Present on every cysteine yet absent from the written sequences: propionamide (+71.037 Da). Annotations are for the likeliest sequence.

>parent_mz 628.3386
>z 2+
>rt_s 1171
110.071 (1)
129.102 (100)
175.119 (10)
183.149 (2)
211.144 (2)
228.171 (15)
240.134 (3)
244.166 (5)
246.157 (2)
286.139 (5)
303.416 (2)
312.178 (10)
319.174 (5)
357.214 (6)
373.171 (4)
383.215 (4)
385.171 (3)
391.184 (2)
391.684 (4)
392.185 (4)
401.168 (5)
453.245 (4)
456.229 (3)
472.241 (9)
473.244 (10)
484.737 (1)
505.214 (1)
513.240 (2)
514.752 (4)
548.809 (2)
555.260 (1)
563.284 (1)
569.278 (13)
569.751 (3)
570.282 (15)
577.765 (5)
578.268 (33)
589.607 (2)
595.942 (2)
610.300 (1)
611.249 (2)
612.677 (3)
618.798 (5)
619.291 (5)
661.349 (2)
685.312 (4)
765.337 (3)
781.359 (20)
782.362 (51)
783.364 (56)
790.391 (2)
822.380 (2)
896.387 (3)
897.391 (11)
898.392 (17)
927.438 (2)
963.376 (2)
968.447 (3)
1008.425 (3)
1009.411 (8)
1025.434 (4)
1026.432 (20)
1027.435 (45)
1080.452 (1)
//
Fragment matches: 661.349 -> y7 | 790.391 -> y8 | 514.752 -> y10^2 | 228.171 -> b2 | 129.102 -> y1-18 | 211.144 -> b2-17 | 110.071 -> imm. H
Putative peptide: KVTHESPTTGAK (90%)
PTMs: none
Error: +4.6 ppm
Explained intensity: 22%
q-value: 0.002
From protein: BTB/POZ domain-containing protein 2 (BTBD2, Q9BX70)
Location: 485-496
Taxon: Homo sapiens
Precursor neutral mass: 1254.663 Da

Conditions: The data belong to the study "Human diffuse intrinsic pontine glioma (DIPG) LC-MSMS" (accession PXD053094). Species sampled: Homo sapiens. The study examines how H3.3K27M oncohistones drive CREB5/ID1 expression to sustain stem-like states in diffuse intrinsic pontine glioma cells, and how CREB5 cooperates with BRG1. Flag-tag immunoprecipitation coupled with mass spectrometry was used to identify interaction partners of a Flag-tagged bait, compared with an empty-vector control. Conditions of this sample: material: anti-Flag immunoprecipitate from whole-cell lysate; extract: Flag affinity pull-down, SDS-PAGE gel bands. For digestion, trypsin was used. How were the spectra acquired? On Q Exactive HF, using HCD.